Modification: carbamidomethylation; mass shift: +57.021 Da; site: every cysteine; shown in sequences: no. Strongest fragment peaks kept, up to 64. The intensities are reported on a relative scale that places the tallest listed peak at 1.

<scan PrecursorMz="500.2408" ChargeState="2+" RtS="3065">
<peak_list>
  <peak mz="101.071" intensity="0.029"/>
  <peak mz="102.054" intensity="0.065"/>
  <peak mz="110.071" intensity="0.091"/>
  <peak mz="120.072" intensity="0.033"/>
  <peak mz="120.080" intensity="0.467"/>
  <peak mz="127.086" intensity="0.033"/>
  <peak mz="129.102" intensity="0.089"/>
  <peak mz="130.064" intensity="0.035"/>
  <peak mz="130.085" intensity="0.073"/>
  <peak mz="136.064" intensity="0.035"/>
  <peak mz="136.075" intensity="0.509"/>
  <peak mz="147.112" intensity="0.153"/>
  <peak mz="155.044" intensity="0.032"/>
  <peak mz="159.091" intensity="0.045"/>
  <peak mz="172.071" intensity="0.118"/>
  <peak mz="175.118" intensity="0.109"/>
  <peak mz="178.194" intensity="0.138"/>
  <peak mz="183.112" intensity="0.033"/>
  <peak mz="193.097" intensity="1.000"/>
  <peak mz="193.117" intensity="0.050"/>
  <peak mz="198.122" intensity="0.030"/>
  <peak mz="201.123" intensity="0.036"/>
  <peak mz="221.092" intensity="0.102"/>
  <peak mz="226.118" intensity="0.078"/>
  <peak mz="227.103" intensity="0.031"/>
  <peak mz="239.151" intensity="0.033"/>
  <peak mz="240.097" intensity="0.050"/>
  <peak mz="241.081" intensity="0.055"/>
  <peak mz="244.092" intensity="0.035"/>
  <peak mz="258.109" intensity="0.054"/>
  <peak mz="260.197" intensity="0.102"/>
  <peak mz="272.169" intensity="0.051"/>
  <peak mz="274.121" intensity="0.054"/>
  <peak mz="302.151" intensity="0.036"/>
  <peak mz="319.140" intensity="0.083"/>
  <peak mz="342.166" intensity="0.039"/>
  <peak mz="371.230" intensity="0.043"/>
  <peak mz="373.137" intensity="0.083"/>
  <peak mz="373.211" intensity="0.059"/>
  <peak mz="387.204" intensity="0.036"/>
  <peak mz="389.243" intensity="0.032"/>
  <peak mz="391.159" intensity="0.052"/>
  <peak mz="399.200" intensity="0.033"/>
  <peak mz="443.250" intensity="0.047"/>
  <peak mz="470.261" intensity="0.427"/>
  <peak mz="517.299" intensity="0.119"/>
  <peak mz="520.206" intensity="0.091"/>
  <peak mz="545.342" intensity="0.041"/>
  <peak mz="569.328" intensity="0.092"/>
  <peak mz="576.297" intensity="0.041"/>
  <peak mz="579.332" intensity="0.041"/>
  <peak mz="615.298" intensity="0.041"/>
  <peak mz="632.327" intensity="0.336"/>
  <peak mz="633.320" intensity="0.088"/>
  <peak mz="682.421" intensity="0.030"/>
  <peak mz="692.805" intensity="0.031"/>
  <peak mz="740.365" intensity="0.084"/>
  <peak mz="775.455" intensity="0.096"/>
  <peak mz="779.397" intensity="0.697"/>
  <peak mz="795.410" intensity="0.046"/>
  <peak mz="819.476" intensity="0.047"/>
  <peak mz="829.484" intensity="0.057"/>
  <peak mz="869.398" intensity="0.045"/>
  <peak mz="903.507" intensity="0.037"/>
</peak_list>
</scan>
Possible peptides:
1) GYFDQELK	secure, 99%
Modified residues: none
Elemental formula: C46H66N10O15
Monoisotopic mass: 998.4709 Da
Precursor error: -3.9 ppm
Explained intensity: 61%
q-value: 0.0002
Residues whose order the peaks leave open: G1-Y2
Fragment assignments: 147.112 (y1); 260.197 (y2); 389.243 (y3); 517.299 (y4); 632.327 (y5); 779.397 (y6); 221.092 (b2); 129.102 (y1-H2O); 130.085 (y1-NH3); 371.230 (y3-H2O); 615.298 (y5-NH3); 193.097 (a2); 240.097 (int(QE-H2O)); 244.092 (int(DQ)); 258.109 (int(QE)); 373.137 (int(DQE)); 391.159 (int(FDQ)); 520.206 (int(FDQE)); 101.071 (immonium Q); 102.054 (immonium E); 120.080 (immonium F); 136.075 (immonium Y)

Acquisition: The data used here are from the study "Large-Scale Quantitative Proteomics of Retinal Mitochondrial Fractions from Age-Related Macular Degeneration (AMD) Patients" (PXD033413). Organism of origin: Homo sapiens. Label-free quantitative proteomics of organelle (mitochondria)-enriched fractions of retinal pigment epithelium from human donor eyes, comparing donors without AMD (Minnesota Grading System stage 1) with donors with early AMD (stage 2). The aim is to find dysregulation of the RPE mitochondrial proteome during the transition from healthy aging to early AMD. The proteins had been digested by trypsin. Data acquired on Orbitrap Fusion Lumos.